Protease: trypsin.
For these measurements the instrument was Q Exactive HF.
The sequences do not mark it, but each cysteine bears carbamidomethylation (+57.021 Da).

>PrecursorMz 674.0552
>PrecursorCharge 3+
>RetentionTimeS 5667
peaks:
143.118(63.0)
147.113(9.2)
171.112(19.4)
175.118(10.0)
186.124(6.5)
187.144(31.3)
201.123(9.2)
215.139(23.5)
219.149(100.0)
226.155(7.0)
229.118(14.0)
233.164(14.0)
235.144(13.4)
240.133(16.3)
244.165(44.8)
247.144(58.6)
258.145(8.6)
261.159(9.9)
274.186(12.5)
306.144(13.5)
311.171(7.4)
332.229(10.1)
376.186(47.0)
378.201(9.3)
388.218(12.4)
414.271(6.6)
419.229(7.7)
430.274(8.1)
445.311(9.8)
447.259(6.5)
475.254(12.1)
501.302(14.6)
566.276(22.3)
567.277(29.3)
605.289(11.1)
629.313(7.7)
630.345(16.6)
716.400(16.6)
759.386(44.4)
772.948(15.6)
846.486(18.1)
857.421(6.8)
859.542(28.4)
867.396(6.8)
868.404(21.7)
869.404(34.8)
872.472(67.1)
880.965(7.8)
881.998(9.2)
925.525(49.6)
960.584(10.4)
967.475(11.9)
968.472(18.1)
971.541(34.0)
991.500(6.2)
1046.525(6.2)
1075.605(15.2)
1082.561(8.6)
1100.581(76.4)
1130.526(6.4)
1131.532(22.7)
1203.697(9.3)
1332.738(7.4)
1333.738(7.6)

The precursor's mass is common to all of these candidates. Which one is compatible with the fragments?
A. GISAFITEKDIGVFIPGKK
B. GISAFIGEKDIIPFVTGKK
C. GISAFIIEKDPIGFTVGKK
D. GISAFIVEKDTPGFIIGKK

Candidate D: GISAFIVEKDTPGFIIGKK.

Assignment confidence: 99%
Identified fragments:
y(1)	147.11
y(3)	332.23
y(4)	445.31
y(8)	859.54
y(8)++	430.27
y(9)	960.58
y(10)	1075.61
y(11)	1203.70
y(12)	1332.74
y(13)++	716.40
y(14)++	772.95
y(15)++	846.49
y(16)++	882.00
y(17)++	925.53
b(2)	171.11
b(3)	258.15
b(3)-H2O	240.13
b(4)-H2O	311.17
a(2)	143.12
internal-SAF	306.14
internal-ISAF	419.23
y(12) 13C	1333.74
Probably mixed in: FVEVLEESGLPK (2+), giving y(2) 244.17, b(2) 247.14, b(3) 376.19, y(4) 414.27, b(4) 475.25, y(5) 501.30, y(6) 630.35, y(7) 759.39, y(8) 872.47, y(9) 971.54, y(10) 1100.58